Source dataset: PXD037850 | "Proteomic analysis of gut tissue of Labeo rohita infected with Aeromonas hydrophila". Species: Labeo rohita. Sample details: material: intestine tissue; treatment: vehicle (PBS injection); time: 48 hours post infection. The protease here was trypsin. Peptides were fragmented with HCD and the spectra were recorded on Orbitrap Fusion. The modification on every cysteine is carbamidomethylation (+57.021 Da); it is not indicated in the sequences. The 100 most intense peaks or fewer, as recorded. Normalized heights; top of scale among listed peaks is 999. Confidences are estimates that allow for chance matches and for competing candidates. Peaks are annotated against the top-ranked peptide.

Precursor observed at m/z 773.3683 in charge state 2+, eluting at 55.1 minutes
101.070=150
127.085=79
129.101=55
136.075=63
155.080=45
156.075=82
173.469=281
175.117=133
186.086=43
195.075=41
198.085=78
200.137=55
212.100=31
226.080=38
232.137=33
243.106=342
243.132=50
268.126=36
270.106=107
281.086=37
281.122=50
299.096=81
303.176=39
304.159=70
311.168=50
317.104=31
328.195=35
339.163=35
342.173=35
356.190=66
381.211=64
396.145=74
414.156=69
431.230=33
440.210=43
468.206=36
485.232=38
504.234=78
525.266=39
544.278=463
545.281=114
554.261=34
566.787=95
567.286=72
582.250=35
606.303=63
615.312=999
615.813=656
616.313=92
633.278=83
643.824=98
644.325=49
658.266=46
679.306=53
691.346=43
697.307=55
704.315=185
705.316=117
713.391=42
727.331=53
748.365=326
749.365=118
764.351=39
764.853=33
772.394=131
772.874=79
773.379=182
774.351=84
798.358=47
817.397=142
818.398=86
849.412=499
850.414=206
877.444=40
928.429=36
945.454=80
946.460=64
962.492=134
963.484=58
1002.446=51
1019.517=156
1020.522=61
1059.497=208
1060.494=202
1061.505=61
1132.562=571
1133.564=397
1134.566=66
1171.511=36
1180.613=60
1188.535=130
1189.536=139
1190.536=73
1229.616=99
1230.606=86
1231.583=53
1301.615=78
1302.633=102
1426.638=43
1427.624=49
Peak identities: 175.117 y1 +R, 232.137 y2 +G, 303.176 y3 +A, 431.230 y5 +GA, 544.278 y6 +P(+15.99), 691.346 y7 +F, 748.365 y8 +G, 849.412 y9 +T, 962.492 y10 +L, 1019.517 y11 +G, 1132.562 y12 +P(+15.99), 566.787 y12²⁺, 1229.616 y13 +P, 615.312 y13²⁺, 643.824 y14²⁺ +G, 317.104 b4, 414.156 b5 +P, 697.307 b8 +P(+15.99)GL, 798.358 b9 +T, 1002.446 b11 +GF, 606.303 y13-H2O²⁺, 299.096 b4-H2O, 396.145 b5-H2O, 679.306 b8-H2O, 764.351 p-H2O²⁺, 127.085 internal-GP-CO, 155.080 internal-GP, 268.126 internal-GPP(+15.99), 381.211 internal-PP(+15.99)GL, 545.281 y6+i, 567.286 y12²⁺+i, 615.813 y13²⁺+i, 616.313 y13²⁺+2i, 644.325 y14²⁺+i, 749.365 y8+i, 764.853 p-H2O²⁺+i, 850.414 y9+i, 1020.522 y11+i, 1133.564 y12+i, 1134.566 y12+2i
Possible identities:
1. GDSGPP(+15.99)GLTGFP(+15.99)GAAGR: 90%
Mods: oxidation on P6 and oxidation on P12 | Error: +0.1 ppm | Explained intensity: 56% | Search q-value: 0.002 | Residues the ladder does not order: G1-S3, G13-A14